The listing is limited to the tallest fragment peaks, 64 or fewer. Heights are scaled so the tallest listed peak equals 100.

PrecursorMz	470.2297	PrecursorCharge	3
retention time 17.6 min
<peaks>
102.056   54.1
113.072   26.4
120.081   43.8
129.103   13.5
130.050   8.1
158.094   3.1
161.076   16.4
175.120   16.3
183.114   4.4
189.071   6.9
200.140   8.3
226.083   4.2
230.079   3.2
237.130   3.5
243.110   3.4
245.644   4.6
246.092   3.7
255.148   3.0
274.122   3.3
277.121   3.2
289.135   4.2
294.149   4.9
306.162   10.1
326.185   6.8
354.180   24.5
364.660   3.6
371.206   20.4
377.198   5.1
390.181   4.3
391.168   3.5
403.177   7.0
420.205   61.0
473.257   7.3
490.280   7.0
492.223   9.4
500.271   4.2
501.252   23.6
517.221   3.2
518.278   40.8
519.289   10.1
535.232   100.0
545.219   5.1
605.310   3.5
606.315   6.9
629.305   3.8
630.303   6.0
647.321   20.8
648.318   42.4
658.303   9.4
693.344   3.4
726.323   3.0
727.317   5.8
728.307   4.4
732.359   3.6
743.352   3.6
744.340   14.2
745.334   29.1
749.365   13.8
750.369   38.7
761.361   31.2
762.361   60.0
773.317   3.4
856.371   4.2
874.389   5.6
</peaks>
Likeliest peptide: KAGNFENLDNMR
Certainty: 0.99
Other possibilities: -
Calculated mass: 1407.6565 Da; Mass error: +7.6 ppm; Bond coverage: 9 of 11; Order taken from the database: K1-A2, G3-N4
Marked peaks: 175.120: y1, 306.162: y2, 420.205: y3, 535.232: y4, 648.318: y5, 762.361: y6, 200.140: b2, 371.206: b4, 518.278: b5, 647.321: b6, 761.361: b7, 158.094: y1-NH3, 289.135: y2-NH3, 403.177: y3-NH3, 517.221: y4-H2O, 630.303: y5-H2O, 745.334: y6-NH3, 183.114: b2-NH3, 354.180: b4-NH3, 501.252: b5-NH3, 629.305: b6-H2O, 743.352: b7-H2O, 744.340: b7-NH3, 490.280: a5, 230.079: internal DN, 243.110: internal AGN, 277.121: internal FE, 390.181: internal AGNF, 102.056: Imm-E, 120.081: Imm-F
Another precursor seems to contribute: GMGSIDAMR [z=2] - 189.071: b2, 246.092: b3, 377.198: y3, 492.223: y4, 605.310: y5, 749.365: y7

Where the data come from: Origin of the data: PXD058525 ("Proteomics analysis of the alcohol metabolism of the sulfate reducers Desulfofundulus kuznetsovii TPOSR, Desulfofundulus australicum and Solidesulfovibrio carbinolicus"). The sample: material: cells; genotype: wild type; treatment: electron donor: ethanol; dose: 20 mM; medium: sulfate basal medium with cobalt and vitamin B12; time: mid-exponential phase. Digestion of the proteins employed trypsin. These are HCD spectra acquired on Orbitrap Exploris 480.